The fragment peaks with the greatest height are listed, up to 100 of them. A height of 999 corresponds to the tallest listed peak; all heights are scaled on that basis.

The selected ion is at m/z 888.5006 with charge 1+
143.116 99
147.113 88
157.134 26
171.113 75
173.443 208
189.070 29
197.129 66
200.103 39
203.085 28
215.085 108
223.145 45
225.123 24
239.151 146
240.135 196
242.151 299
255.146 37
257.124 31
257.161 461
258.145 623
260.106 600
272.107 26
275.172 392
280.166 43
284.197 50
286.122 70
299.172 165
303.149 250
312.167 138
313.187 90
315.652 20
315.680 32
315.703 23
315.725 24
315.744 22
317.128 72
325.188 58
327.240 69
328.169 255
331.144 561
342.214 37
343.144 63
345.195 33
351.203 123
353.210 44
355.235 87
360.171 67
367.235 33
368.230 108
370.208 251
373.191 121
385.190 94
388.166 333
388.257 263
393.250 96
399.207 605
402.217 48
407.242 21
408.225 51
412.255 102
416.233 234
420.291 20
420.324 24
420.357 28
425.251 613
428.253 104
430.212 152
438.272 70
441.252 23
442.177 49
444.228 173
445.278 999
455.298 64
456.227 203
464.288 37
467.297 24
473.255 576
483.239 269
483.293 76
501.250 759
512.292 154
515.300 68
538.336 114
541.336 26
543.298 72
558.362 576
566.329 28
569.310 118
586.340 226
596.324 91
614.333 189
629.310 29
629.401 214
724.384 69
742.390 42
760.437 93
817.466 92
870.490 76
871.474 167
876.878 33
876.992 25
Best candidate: AGMALGIQK
Confidence in the match: secure, 99%
Formula: C38H69N11O11S | Precursor mass error: +3.9 ppm | Bonds covered: 8 of 8 | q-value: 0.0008 | Source protein: Protein YIF1A (YIF1A, O95070) | Location: 153-161 | Species: Homo sapiens
Matched peaks: 147.113 (y1); 242.151 (int. ALG); 257.161 (y2-18); 260.106 (b3); 275.172 (y2); 284.197 (int. LGI); 299.172 (int. GIQ); 303.149 (a4); 331.144 (b4); 355.235 (int. ALGI); 373.191 (int. GMAL); 388.257 (y3); 412.255 (int. LGIQ); 416.233 (a5); 428.253 (y4-17); 444.228 (b5); 445.278 (y4); 473.255 (a6); 483.239 (b6-18); 501.250 (b6); 541.336 (y5-17); 558.362 (y5); 586.340 (a7); 596.324 (b7-18); 614.333 (b7); 629.401 (y6); 724.384 (b8-18); 742.390 (b8); 760.437 (y7); 817.466 (y8); 870.490 (precursor-18); 871.474 (precursor-17)

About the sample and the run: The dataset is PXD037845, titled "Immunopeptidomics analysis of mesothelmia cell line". The sample was obtained from Homo sapiens. No protease digestion was performed before the peptides were measured. Spectra from Orbitrap Fusion.